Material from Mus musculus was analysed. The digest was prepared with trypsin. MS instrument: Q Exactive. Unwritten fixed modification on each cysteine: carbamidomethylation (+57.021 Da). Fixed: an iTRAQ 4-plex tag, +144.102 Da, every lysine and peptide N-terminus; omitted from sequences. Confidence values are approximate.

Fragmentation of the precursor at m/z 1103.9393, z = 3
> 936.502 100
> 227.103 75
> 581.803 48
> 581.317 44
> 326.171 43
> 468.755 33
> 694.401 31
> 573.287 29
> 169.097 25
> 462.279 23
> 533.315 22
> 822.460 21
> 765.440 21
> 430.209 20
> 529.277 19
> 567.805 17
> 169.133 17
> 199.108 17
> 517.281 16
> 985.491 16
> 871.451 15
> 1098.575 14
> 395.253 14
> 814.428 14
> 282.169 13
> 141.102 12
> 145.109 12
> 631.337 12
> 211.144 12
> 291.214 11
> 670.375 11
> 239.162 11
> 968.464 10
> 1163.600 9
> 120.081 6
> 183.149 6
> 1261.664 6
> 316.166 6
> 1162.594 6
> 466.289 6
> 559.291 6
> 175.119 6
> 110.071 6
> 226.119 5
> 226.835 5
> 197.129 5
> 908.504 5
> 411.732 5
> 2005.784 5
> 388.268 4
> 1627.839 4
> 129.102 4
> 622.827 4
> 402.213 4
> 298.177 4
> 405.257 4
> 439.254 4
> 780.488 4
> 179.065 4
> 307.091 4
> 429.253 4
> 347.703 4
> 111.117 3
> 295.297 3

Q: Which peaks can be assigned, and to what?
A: 291.214 -> y1, 405.257 -> y2, 462.279 -> y3, 533.315 -> y4, 670.375 -> y5, 814.428 -> y7, 871.451 -> y8, 985.491 -> y9, 1098.575 -> y10, 282.169 -> b1, 395.253 -> b2, 466.289 -> b3, 581.317 -> b4, 694.401 -> b5, 347.703 -> b5++, 765.440 -> b6, 822.460 -> b7, 411.732 -> b7++, 936.502 -> b8, 468.755 -> b8++, 517.281 -> b9++, 1162.594 -> b10, 581.803 -> b10++, 1261.664 -> b11, 631.337 -> b11++, 968.464 -> y9-NH3, 573.287 -> b10-NH3++, 622.827 -> b11-NH3++, 908.504 -> a8, 141.102 -> internal PA-CO, 169.097 -> internal PA, 169.133 -> internal PV-CO, 183.149 -> internal LP-CO, 197.129 -> internal PV, 199.108 -> internal PE-CO, 211.144 -> internal LP, 227.103 -> internal PE, 316.166 -> internal PAF, 326.171 -> internal PEV, 430.209 -> internal PAFN, 439.254 -> internal PEVI, 529.277 -> internal PAFNV, 110.071 -> imm(H), 120.081 -> imm(F), 145.109 -> cleaved tag

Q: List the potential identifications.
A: HIADLAGNPEVILPVPAFNVINGGSHAGNK (0.99)

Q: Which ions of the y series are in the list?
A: y1, y2, y3, y4, y5, y7, y8, y9 and y10.

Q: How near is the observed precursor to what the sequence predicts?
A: Calculated m/z 1103.9364 implies an error of +2.6 ppm.